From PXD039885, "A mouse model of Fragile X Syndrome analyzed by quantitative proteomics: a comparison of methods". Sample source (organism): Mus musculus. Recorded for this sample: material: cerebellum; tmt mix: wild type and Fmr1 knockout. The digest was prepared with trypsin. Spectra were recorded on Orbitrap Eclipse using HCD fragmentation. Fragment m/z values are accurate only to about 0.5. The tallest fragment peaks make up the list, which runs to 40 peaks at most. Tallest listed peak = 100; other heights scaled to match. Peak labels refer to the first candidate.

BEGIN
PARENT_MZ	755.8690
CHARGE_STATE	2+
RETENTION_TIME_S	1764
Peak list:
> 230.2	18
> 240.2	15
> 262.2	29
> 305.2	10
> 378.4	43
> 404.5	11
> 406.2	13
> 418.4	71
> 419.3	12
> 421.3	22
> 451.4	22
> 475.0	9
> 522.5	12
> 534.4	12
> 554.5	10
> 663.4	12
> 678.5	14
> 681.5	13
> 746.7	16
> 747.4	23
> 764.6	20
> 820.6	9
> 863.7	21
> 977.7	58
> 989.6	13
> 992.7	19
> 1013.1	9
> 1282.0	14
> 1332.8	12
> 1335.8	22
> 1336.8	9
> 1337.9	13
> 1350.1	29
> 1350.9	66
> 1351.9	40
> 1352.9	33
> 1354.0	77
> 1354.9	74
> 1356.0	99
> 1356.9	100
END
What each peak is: y2 262.2, y8 977.7, b2 534.4, b3 663.4, b4 764.6, b5 863.7, b6 992.7
Candidate: [TMTpro]-NDETVEQESR
Confidence: firm
Other contenders: none found
Mods: a TMTpro tag on the N-terminus
Theoretical neutral mass: 1509.7232 Da
Mass error: +0.2 ppm
Intensity explained: 15%
Bonds covered: 6 of 9
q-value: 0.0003
Protein: G-protein coupled receptor-associated sorting protein 2 (Gprasp2, Q8BUY8)
Protein positions: 362-371
Measured neutral mass: 1509.723 Da